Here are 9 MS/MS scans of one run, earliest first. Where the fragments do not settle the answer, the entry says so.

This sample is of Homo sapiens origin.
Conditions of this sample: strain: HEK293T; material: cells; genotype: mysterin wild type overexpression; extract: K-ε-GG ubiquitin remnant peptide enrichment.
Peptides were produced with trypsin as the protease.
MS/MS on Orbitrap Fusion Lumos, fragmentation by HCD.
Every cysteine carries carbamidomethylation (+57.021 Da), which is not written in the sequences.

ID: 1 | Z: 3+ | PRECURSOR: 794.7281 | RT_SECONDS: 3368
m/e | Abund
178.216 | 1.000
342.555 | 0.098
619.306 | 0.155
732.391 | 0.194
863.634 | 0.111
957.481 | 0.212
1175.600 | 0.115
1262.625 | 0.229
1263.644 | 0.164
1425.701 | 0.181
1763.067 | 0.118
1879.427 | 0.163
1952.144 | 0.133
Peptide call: YTHAANTVVYSSNK(gg)IDDTIR, 0.90
Elemental formula: C102H160N30O36
Matched intensity: 38%
Precursor neutral mass: 2381.162 Da
Matched peaks:
m/z 619.306: y5
m/z 732.391: y6 +I
m/z 1175.600: y9 +SNK(gg)
m/z 1262.625: y10 +S
m/z 1425.701: y11 +Y
m/z 957.481: b9

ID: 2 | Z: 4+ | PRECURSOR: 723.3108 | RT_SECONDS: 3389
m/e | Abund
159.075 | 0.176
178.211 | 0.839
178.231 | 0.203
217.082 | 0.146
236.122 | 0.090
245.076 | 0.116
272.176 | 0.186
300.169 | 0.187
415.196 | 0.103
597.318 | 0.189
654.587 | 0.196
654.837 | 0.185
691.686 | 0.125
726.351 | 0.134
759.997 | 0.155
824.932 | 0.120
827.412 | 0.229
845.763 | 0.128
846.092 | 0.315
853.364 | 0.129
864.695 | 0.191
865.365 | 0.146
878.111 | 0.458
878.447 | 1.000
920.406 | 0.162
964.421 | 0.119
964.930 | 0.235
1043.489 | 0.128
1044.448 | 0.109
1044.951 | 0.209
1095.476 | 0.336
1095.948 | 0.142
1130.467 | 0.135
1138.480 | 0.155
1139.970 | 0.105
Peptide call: LWDEASTCAQK(gg)CCAFNDTREEGK, 0.55; or LWDEASTCAQKCCAFNDTREEGK(gg), 0.35
Localization is not certain.
Precursor neutral mass: 2889.214 Da
Matched peaks (first sequence):
m/z 964.421: y15++
m/z 1044.448: y16++ +C
m/z 1138.480: y18++ +ST
m/z 300.169: b2 +LW
m/z 415.196: b3 +D
m/z 853.364: b20+++
m/z 920.406: y14-NH3++
m/z 272.176: a2
m/z 964.930: y15++ isotope
m/z 1044.951: y16++ isotope

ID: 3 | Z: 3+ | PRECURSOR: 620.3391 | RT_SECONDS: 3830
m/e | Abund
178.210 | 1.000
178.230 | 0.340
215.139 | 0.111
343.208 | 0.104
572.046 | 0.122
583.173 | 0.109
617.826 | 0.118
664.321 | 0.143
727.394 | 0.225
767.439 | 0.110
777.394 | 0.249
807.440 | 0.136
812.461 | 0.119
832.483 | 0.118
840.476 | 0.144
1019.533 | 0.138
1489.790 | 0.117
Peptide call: RSVPTWLK(gg)LTSDDVK, 0.90
Elemental formula: C82H135N23O26
Matched intensity: 29%
Precursor neutral mass: 1857.995 Da
Matched peaks:
m/z 664.321: y6
m/z 777.394: y7 +L
m/z 1019.533: y8 +K(gg)
m/z 343.208: b3 +RSV
m/z 727.394: b6 +PTW
m/z 840.476: b7 +L

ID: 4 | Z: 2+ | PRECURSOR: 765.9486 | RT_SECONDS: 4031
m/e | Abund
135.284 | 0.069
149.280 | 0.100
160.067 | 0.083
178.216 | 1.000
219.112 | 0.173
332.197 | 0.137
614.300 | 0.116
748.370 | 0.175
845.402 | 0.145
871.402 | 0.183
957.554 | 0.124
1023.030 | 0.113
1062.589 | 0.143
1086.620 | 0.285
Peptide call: AFLIEEQK(gg)IVVK, 0.80; or AFLIEEQKIVVK(gg), 0.10
Localization is not certain.
Precursor neutral mass: 1529.883 Da
Matched peaks (first sequence):
m/z 957.554: y7
m/z 1086.620: y8 +E
m/z 219.112: b2 +AF
m/z 332.197: b3 +L

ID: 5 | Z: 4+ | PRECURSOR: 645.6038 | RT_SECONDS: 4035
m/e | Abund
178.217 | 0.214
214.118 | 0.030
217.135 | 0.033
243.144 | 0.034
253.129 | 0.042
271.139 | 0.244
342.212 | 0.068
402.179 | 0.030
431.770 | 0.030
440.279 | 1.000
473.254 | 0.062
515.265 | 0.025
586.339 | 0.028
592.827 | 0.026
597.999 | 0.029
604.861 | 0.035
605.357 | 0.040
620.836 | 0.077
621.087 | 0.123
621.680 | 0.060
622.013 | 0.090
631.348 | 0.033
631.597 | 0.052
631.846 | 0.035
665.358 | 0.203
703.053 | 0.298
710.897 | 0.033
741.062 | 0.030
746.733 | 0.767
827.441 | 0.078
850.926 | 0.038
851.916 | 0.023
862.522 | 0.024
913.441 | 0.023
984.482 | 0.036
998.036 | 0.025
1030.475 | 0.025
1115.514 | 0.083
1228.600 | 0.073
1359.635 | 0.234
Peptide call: VK(gg)MIMATNRPDTLDPALLRPGR, 0.90
Elemental formula: C110H191N35O32S2
Matched intensity: 70%
Precursor neutral mass: 2578.386 Da
Matched peaks:
m/z 440.279: y8++
m/z 604.861: y11++ +TLD
m/z 710.897: y13++ +PD
m/z 597.999: y16+++ +TNR
m/z 621.680: y17+++ +A
m/z 665.358: y18+++ +M
m/z 703.053: y19+++ +I
m/z 746.733: y20+++ +M
m/z 827.441: y21+++ +K(gg)
m/z 620.836: y21++++
m/z 342.212: b2 +VK(gg)
m/z 473.254: b3 +M
m/z 586.339: b4 +I
m/z 850.926: b14++
m/z 862.522: y8-NH3
m/z 431.770: y8-NH3++
m/z 605.357: y11++ isotope
m/z 621.087: y21++++ isotope
m/z 622.013: y17+++ isotope

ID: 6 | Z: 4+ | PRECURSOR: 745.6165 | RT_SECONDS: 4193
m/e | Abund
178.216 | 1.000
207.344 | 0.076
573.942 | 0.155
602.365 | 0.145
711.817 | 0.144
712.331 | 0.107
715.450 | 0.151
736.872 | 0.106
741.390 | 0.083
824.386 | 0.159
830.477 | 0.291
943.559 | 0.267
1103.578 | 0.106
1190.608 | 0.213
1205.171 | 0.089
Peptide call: QK(gg)AGTDPSHMPTGPQAASCLDLNLVTR, 0.90
Elemental formula: C123H203N39O43S2
Matched intensity: 48%
Precursor neutral mass: 2978.437 Da
Matched peaks:
m/z 602.365: y5
m/z 715.450: y6 +L
m/z 830.477: y7 +D
m/z 943.559: y8 +L
m/z 1103.578: y9 +C
m/z 1190.608: y10 +S
m/z 711.817: b13++
m/z 824.386: b15++ +PQ

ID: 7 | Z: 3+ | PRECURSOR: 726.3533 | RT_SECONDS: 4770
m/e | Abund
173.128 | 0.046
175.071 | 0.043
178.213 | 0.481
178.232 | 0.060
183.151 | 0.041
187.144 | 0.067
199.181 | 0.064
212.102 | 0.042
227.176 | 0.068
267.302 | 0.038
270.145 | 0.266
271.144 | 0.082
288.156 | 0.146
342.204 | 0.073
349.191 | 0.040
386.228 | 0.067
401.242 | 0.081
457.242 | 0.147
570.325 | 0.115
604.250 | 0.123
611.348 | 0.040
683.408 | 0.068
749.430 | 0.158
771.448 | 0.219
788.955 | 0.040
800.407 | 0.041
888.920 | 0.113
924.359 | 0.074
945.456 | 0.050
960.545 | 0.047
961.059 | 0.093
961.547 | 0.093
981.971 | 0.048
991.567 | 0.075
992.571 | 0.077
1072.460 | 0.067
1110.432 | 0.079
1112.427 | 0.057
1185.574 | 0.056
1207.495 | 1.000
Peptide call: SSILLDVK(gg)PWDDETDMAK, 0.90
Elemental formula: C94H149N23O34S
Matched intensity: 55%
Precursor neutral mass: 2176.038 Da
Matched peaks:
m/z 349.191: y3 +MAK
m/z 924.359: y8
m/z 1110.432: y9 +W
m/z 1207.495: y10 +P
m/z 604.250: y10++
m/z 888.920: y14++
m/z 945.456: y15++ +L
m/z 175.071: b2 +SS
m/z 288.156: b3 +I
m/z 401.242: b4 +L
m/z 270.145: b3-H2O
m/z 611.348: b6-H2O
m/z 199.181: int. IL-CO
m/z 227.176: int. IL
m/z 342.204: int. LLD
m/z 457.242: int. DVK(gg)
m/z 570.325: int. LDVK(gg)

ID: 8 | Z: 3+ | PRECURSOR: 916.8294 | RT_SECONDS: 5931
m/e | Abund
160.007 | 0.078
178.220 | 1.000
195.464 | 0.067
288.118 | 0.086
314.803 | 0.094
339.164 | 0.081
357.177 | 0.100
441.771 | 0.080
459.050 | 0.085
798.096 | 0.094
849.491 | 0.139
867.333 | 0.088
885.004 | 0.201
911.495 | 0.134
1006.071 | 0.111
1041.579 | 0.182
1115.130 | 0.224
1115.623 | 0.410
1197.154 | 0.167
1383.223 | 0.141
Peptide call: ELNYFAK(gg)ALESPERPFLAILGGAK, 0.90
Elemental formula: C127H198N32O36
Matched intensity: 41%
Precursor neutral mass: 2747.466 Da
Matched peaks:
m/z 849.491: y16++
m/z 885.004: y17++ +A
m/z 1006.071: y18++ +K(gg)
m/z 1041.579: y19++ +A
m/z 1115.130: y20++ +F
m/z 357.177: b3 +ELN
m/z 339.164: b3-H2O
m/z 1115.623: y20++ isotope

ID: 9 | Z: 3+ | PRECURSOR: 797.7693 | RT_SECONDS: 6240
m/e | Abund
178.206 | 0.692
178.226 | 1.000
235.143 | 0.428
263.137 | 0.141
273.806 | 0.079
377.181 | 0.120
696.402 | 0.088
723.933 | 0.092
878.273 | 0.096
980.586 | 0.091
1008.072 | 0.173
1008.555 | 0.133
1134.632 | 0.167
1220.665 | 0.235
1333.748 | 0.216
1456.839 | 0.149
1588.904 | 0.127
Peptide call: YVNPETVAALLSGK(gg)FQGLIEK, 0.45; or YVNPETVAALLSGKFQGLIEK(gg), 0.45
Localization is not certain.
Precursor neutral mass: 2390.286 Da
Matched peaks (first sequence):
m/z 1220.665: y10
m/z 1333.748: y11 +L
m/z 723.933: y12++ +L
m/z 1588.904: y14 +AA
m/z 1008.072: y18++
m/z 263.137: b2 +YV
m/z 377.181: b3 +N
m/z 235.143: a2